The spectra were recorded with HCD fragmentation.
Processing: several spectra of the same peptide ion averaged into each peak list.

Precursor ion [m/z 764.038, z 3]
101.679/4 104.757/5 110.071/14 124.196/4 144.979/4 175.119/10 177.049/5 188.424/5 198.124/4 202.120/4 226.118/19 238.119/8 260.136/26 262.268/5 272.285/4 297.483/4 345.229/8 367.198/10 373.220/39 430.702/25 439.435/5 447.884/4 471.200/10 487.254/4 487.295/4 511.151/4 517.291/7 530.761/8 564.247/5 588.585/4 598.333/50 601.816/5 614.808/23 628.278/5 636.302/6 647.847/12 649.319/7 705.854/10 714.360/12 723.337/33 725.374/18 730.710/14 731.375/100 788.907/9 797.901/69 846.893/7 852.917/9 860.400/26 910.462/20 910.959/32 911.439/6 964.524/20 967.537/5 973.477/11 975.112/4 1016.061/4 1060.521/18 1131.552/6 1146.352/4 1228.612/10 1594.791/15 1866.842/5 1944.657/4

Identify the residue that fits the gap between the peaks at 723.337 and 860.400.
The separation is 137.063, consistent with histidine (H) at residue mass 137.059.

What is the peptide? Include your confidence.
(itraq4)-DLPQPSLS(ph)PASLHSQGFER
Confidence: confident
Could also be: -

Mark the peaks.
p-H3PO4+++ 731.38; y15-H3PO4++ 797.90; b4 598.33; b2 373.22; y6 723.34; y17-H3PO4++ iso1 910.96; y7 860.40; b1 260.14; y7++ 430.70; y11++ 614.81; b8-H3PO4 964.52; y17-H3PO4++ 910.46; y3++ 226.12; y9 1060.52; y15-H3PO4 1594.79; imm. H 110.07; y8 973.48; y11 1228.61; y13-H3PO4++ 705.85; y1 175.12; a2 345.23; y9++ 530.76; y15++ 846.89; y12-H3PO4++ 649.32; y5 636.30; b16-H2O++ 911.44; y10 1131.55; y8++ 487.25

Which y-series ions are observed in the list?
y1, y3, y5, y6, y7, y8, y9, y10, y11 and y15.

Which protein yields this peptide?
Oxysterol-binding protein-related protein 8 (Osbpl8, B9EJ86), residues 58 to 76.

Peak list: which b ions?
b1, b2 and b4.